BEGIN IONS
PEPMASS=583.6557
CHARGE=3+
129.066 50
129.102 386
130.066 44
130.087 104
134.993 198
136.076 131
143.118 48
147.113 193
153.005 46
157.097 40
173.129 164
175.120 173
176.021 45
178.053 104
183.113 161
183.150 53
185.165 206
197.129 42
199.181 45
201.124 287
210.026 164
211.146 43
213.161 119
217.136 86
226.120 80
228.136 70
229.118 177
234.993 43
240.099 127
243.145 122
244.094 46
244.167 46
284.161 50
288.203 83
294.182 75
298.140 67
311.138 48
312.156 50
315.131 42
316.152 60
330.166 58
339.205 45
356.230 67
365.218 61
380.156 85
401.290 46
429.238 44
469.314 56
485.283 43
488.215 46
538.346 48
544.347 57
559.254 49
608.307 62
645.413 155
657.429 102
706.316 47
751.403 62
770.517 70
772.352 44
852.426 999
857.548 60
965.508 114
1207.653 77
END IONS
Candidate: LDTVINKLPFNEAFK, probability 0.99
Mods: none; Formula: C82H129N19O23; Calculated monoisotopic mass: 1747.9509 Da; Share of listed intensity explained: 50%; Backbone bonds with an ion: 10 of 14; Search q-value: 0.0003
Annotation:
147.113 y1
294.182 y2
365.218 y3
183.113 y3++
608.307 y5
852.426 y7
965.508 y8
1207.653 y10
229.118 b2
330.166 b3
429.238 b4
129.102 y1-H2O
130.087 y1-NH3
312.156 b3-H2O
201.124 a2
298.140 internal-DTV-H2O
315.131 internal-NEA
316.152 internal-DTV
356.230 internal-INK
469.314 internal-INKL
488.215 internal-PFNE
559.254 internal-PFNEA
706.316 internal-PFNEAF

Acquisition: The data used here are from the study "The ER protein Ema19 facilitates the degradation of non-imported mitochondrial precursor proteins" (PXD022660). Organisms in this study: Chlamydomonas reinhardtii and Saccharomyces cerevisiae. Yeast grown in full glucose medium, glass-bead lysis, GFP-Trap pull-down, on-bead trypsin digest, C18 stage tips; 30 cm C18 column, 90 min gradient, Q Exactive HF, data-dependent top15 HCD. Experimental condition: material: cell lysate; medium: full medium with 2% glucose; extract: GFP-Trap co-immunoprecipitation, on-bead tryptic digest. Cleavage enzyme: trypsin. The instrument was Q Exactive HF. Fragment peaks have been charge-reduced to 1+ wherever their charge could be determined.